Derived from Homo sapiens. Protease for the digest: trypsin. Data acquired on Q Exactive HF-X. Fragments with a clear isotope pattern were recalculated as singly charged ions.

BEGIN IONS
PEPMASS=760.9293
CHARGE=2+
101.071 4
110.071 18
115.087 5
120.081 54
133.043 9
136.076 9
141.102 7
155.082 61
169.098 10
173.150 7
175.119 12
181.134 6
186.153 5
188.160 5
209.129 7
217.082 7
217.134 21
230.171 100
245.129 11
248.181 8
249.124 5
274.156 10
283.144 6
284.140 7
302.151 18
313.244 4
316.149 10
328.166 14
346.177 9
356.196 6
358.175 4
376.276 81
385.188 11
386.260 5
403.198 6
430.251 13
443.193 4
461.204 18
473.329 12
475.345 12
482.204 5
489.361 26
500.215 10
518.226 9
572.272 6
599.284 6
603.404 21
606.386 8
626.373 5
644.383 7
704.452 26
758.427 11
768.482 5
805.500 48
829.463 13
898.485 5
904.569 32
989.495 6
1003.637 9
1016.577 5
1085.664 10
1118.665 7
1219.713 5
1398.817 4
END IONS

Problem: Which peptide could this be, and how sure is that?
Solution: GPFTDVVTTNLK[TMT6plex] (firm)

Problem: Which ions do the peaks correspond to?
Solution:
376.276,y1+
489.361,y2+
603.404,y3+
704.452,y4+
805.500,y5+
904.569,y6+
1003.637,y7+
1118.665,y8+
1219.713,y9+
155.082,b2+
302.151,b3+
403.198,b4+
518.226,b5+
284.140,b3-H2O+
385.188,b4-H2O+
500.215,b5-H2O+
599.284,b6-H2O+
274.156,a3+
217.082,internal-TD
217.134,internal-PF-CO
245.129,internal-PF
249.124,internal-FT
316.149,internal-TDV
328.166,internal-PFT-H2O
346.177,internal-PFT
461.204,internal-PFTD
120.081,imm F
230.171,intact tag